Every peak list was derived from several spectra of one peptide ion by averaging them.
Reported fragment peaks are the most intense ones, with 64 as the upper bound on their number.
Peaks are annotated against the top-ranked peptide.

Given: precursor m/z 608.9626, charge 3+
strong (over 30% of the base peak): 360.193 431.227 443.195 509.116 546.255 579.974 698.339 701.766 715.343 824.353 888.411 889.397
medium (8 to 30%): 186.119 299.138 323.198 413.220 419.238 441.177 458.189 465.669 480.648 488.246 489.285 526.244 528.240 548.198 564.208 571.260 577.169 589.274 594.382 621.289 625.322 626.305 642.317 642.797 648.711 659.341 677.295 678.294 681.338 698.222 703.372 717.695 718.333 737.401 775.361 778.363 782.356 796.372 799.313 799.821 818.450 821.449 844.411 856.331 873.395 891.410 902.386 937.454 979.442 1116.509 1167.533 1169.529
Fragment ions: 360.193 y4+, 431.227 y5+, 546.255 y6+, 659.341 y7+, 888.411 y9+, 186.119 b2+, 564.208 b5+, 677.295 b6+, 824.353 b7+, 937.454 b8+, 526.244 b9++, 528.240 y6-H2O+, 642.317 y7-NH3+, 299.138 b3-H2O+, 796.372 a7+
Proposed peptide: GKMSC(+57.02)LFINDLDAGAGR (confidence 0.99)
PTMs: carbamidomethylation on C5
Share of listed intensity explained: 35%
Protein's organism: Zea mays

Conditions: Source organism: Zea mays. Acquired with CID fragmentation.